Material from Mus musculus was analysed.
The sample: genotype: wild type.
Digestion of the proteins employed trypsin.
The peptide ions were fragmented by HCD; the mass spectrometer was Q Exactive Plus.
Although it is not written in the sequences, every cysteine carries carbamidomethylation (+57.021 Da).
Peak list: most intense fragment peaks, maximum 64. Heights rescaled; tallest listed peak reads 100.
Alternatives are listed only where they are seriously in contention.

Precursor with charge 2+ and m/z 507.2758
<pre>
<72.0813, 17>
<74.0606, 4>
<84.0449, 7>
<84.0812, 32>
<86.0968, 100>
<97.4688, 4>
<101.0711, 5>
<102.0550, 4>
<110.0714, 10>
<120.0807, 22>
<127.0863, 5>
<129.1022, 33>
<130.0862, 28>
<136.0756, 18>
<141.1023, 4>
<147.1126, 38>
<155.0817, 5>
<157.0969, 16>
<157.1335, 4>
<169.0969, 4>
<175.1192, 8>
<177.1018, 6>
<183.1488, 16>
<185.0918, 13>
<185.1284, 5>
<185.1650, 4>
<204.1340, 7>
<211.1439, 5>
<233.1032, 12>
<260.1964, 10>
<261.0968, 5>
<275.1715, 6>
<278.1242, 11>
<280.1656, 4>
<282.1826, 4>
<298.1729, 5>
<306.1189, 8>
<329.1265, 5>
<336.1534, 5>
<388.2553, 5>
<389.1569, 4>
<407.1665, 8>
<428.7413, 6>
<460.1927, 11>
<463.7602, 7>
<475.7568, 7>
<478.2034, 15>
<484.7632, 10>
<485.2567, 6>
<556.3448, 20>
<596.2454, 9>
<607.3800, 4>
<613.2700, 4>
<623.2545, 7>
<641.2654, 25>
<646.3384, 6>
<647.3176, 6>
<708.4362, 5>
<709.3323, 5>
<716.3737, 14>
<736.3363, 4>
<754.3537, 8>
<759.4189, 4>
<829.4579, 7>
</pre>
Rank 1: SPICPALAGK 0.99
Calculated monoisotopic mass: 1012.5376 Da; Precursor mass error: -0.5 ppm; Intensity explained: 49%; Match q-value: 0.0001; Protein: NAD-dependent protein deacylase sirtuin-5, mitochondrial (Sirt5, Q8K2C6); Residues: 178-187; Precursor neutral mass: 1012.537 Da
Marked peaks: imm. K-NH3 (84.0812), imm. L/I (86.0968), y1-H2O (129.1022), y1-NH3 (130.0862), y1 (147.1126), a2 (157.0969), b2 (185.0918), y2 (204.1340), y3 (275.1715), b3-H2O (280.1656), int(PAL) (282.1826), b3 (298.1729), int(CPA) (329.1265), y4 (388.2553), y9 2+ (463.7602), y6 (556.3448), y7 (716.3737), y8 (829.4579)